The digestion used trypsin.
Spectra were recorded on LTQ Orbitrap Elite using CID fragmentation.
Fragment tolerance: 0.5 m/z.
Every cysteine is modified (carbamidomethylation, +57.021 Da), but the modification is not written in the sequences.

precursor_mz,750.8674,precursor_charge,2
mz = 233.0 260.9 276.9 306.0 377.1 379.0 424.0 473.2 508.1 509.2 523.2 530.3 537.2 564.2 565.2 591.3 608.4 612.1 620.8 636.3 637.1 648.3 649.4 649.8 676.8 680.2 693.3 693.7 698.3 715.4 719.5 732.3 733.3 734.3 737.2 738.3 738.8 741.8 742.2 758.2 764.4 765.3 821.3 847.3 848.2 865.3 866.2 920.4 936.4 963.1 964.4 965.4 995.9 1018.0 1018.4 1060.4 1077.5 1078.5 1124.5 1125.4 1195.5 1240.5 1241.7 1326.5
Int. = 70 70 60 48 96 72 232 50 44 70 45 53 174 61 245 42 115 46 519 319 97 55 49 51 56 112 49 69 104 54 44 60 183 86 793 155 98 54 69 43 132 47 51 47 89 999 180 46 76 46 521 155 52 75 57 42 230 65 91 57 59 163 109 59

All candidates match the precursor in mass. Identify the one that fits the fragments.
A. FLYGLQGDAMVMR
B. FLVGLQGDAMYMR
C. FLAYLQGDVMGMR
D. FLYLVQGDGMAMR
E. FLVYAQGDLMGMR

Option D: FLYLVQGDGMAMR. Matched b and y ions stand at 9 for A, 8 for B, 8 for C, 21 for D and 7 for E.

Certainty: very high
Marked peaks: 306.0 [y2], 377.1 [y3], 508.1 [y4], 565.2 [y5], 680.2 [y6], 737.2 [y7], 865.3 [y8], 964.4 [y9], 1077.5 [y10], 1240.5 [y11], 620.8 [y11^2], 537.2 [b4], 636.3 [b5], 764.4 [b6], 821.3 [b7], 936.4 [b8], 1124.5 [b10], 1195.5 [b11], 1326.5 [b12], 847.3 [y8-18], 848.2 [y8-17], 1060.4 [y10-17], 509.2 [a4], 608.4 [a5], 424.0 [b3 or y8-18^2], 741.8 [prec-18^2], 738.3 [y7 iso1], 765.3 [b6 iso1], 866.2 [y8 iso1], 965.4 [y9 iso1], 1078.5 [y10 iso1], 1125.4 [b10 iso1], 1241.7 [y11 iso1]